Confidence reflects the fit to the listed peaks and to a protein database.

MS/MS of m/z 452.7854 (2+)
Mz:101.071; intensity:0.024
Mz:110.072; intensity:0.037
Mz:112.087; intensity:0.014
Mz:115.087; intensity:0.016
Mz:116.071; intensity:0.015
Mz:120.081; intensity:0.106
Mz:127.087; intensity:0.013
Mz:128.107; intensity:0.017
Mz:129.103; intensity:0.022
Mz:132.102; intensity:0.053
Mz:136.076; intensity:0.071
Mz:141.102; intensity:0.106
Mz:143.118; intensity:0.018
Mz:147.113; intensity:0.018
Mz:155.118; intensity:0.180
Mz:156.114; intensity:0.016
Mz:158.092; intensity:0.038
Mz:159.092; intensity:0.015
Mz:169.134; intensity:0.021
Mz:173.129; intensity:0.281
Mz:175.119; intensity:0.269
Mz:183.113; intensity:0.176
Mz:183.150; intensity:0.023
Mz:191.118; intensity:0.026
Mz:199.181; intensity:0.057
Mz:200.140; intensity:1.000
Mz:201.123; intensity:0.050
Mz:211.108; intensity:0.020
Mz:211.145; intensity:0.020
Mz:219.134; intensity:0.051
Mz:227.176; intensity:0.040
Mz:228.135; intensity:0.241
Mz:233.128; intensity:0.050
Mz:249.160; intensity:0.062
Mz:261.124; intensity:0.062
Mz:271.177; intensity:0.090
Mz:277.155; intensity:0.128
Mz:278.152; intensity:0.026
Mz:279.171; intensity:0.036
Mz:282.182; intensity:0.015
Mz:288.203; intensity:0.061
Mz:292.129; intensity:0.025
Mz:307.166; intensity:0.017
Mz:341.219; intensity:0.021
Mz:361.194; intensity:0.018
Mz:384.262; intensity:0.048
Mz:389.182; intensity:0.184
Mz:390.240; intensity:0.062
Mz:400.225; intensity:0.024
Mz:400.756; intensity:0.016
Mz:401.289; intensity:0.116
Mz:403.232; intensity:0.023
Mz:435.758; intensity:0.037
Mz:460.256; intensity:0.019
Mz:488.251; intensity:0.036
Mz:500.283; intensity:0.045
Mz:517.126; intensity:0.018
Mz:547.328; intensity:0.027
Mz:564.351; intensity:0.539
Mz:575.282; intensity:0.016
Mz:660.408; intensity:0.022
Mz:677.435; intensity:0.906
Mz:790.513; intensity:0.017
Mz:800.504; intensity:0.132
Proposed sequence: NIIYLLR
Confidence: 98%
PTMs: none
Chemical formula: C43H73N11O10
Calculated monoisotopic mass: 903.5542 Da
Mass error: +2.3 ppm
Cleavages seen: 6 of 6
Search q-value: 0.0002
Observed mass: 903.556 Da
Order taken from the database: none
Ions assigned: 175.119 y1+, 288.203 y2+, 401.289 y3+, 564.351 y4+, 677.435 y5+, 790.513 y6+, 228.135 b2+, 341.219 b3+, 158.092 y1-NH3+, 271.177 y2-NH3+, 384.262 y3-NH3+, 547.328 y4-NH3+, 660.408 y5-NH3+, 211.108 b2-NH3+, 200.140 a2+, 199.181 internal II-CO, 227.176 internal II, 249.160 internal IY-CO, 277.155 internal IY, 390.240 internal IIY, 112.087 R-NH3 immonium, 136.076 Y immonium

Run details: Enzyme: trypsin. Instrument of acquisition: Q Exactive.